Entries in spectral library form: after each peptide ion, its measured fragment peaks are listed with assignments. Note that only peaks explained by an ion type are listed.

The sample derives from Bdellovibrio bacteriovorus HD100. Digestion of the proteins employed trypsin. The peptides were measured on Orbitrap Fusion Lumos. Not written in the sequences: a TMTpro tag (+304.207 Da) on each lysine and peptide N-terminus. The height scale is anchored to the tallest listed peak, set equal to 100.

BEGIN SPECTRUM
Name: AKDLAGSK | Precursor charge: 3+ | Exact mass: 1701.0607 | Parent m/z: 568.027
m/z | int | assignment
:-: | :-: | :-:
462.293 | 100 | b3++
595.373 | 72 | y3+
779.495 | 54 | y5+
666.411 | 47 | y4+
451.319 | 43 | y1+
305.214 | 41 | intact tag
518.835 | 32 | b4++
554.353 | 29 | b5++
376.250 | 29 | b1+
894.516 | 28 | y6+
582.865 | 18 | b6++
923.580 | 17 | b3+
538.350 | 15 | y2+
663.913 | 12 | y7++
626.385 | 11 | b7++
1036.657 | 7 | b4+
348.256 | 7 | a1+
END SPECTRUM
Conf.: 99%

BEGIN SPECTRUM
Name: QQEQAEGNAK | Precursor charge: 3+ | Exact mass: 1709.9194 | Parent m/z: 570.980
m/z | int | assignment
:-: | :-: | :-:
451.320 | 100 | y1+
433.272 | 100 | b1+
690.373 | 73 | b3+
561.329 | 61 | b2+
818.429 | 61 | b4+
522.355 | 55 | y2+
693.419 | 55 | y4+
305.212 | 39 | intact tag
636.396 | 21 | y3+
889.464 | 20 | b5+
258.108 | 19 | int(AEG)
662.380 | 18 | a3+
676.392 | 15 | y4-NH3+
822.465 | 14 | y5+
240.097 | 13 | int(AEG-H2O)
END SPECTRUM
Conf.: 99%

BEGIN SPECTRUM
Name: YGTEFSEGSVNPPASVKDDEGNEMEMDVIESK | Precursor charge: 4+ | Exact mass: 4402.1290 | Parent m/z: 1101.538
m/z | int | assignment
:-: | :-: | :-:
667.393 | 100 | y3+
538.350 | 96 | y2+
780.478 | 85 | y4+
755.389 | 66 | b4+
902.454 | 55 | b5+
451.319 | 49 | y1+
1244.569 | 41 | b9-H2O+
1476.688 | 41 | b11+ isotope
1475.685 | 38 | b11+
1464.730 | 27 | y21++
1118.525 | 26 | b7+
879.544 | 25 | y5+
976.819 | 24 | y21+++
989.483 | 24 | b6+
994.575 | 21 | y6+
1262.579 | 19 | b9+
971.481 | 18 | b6-H2O+
468.276 | 17 | b1+
1362.666 | 16 | b10+ isotope
1175.548 | 16 | b8+
1361.652 | 15 | b10+
120.081 | 15 | imm F
1343.638 | 15 | b10-H2O+
626.349 | 14 | b3+
1125.616 | 12 | y7+
649.386 | 11 | y3-H2O+
1254.654 | 10 | y8+
217.082 | 10 | int(SE)
1521.746 | 8 | y22++
266.150 | 8 | int(PPA)
1447.701 | 8 | a11+
305.213 | 7 | intact tag
END SPECTRUM
Conf.: 99%

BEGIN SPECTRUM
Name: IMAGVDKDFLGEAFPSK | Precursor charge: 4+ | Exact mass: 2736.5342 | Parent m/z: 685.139
m/z | int | assignment
:-: | :-: | :-:
635.402 | 100 | y3+
719.911 | 77 | b8++
793.446 | 48 | b9++
538.350 | 42 | y2+
318.205 | 40 | y3++
677.395 | 36 | b4+
120.080 | 32 | imm F
943.019 | 23 | b12++
451.318 | 22 | y1+
663.359 | 20 | int(DKD)
978.538 | 18 | b13++
662.400 | 15 | b7++
549.337 | 15 | b2+
548.334 | 15 | int(DK)
418.297 | 14 | b1+
849.987 | 12 | b10++
878.498 | 12 | b11++
620.374 | 11 | b3+
782.473 | 9 | y4+
776.460 | 8 | b5+
305.213 | 7 | intact tag
391.740 | 6 | y4++
891.488 | 5 | b6+
258.107 | 4 | int(GEA)
390.302 | 3 | a1+
520.340 | 3 | y2-H2O+
964.542 | 2 | y6-H2O+
201.086 | 2 | int(EA)
272.124 | 2 | int(GVD)
1052.071 | 2 | b14++
233.165 | 2 | int(FL-CO)
261.161 | 1 | int(FL)
END SPECTRUM
Conf.: 99%

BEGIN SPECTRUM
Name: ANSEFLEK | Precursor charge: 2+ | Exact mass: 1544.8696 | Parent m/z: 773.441
m/z | int | assignment
:-: | :-: | :-:
451.319 | 100 | y1+
706.368 | 73 | b4+
853.434 | 70 | b5+
1095.562 | 61 | b7+
966.521 | 53 | b6+
376.251 | 52 | b1+
693.447 | 50 | y3+
580.361 | 48 | y2+
305.214 | 46 | intact tag
840.513 | 38 | y4+
764.930 | 38 | precursor-NH3++
490.293 | 29 | b2+
1170.632 | 20 | y7+
1056.592 | 19 | y6+
577.327 | 19 | b3+
764.437 | 16 | precursor-H2O++
825.443 | 15 | a5+
549.329 | 13 | a3+
348.256 | 13 | a1+
678.374 | 12 | a4+
969.556 | 12 | y5+
938.527 | 8 | a6+
562.351 | 6 | y2-H2O+
END SPECTRUM
Conf.: 99%